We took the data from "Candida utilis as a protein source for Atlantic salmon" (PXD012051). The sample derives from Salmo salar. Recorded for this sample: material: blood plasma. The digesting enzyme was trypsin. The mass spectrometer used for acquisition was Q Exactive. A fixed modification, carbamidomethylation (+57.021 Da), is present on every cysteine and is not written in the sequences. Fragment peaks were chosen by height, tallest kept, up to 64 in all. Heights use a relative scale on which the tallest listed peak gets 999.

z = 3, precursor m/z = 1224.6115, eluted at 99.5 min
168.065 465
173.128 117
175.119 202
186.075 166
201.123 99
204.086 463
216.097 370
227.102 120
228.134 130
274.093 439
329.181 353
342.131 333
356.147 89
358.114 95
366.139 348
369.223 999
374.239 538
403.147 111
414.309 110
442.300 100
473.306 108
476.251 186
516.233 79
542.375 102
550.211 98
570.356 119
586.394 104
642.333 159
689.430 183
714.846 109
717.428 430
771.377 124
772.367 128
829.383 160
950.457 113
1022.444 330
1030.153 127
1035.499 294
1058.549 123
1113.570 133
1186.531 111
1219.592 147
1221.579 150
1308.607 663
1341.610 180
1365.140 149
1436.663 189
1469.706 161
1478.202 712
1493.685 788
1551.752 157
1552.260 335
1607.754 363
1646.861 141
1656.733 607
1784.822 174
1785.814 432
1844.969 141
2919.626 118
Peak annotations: 228.134 is int(VAG) | 329.181 is int(TVQ) | 342.131 is int(PED) | 374.239 is y4+ | 414.309 is a4+ | 442.300 is b4+ | 473.306 is y5+ | 476.251 is int(TVQF) | 570.356 is b5+ | 586.394 is y6+ | 689.430 is a6+ | 714.846 is b13-H2O++ | 717.428 is b6+ | 1058.549 is b9+ | 1113.570 is y20++ | 1365.140 is y25++ | 1469.706 is y27-NH3++ | 1478.202 is y27++ | 1551.752 is y28++ | 1552.260 is y28++ iso1 | 1646.861 is y15+
Sequence: KITVQFPEDSVSDVTQNHFDKYFSGSELVVAGK, probability 0.90
PTMs: none | Formula: C165H251N41O54 | Error: -0.8 ppm | Share of listed intensity explained: 32% | Neutral mass: 3670.813 Da | Residues whose order the peaks leave open: K1-V4, P7-E8, S10-D13, V14-H18, F19-E27, V30-K33
Likely co-fragmented peptide: FTGNEIQYGQSWTYECLPPR/2 at m/z 1223.55, with 175.119 is y1+ | 369.223 is y3+ | 642.333 is y5+ | 771.377 is y6+ | 1308.607 is y10+ | 1436.663 is y11+ | 1493.685 is y12+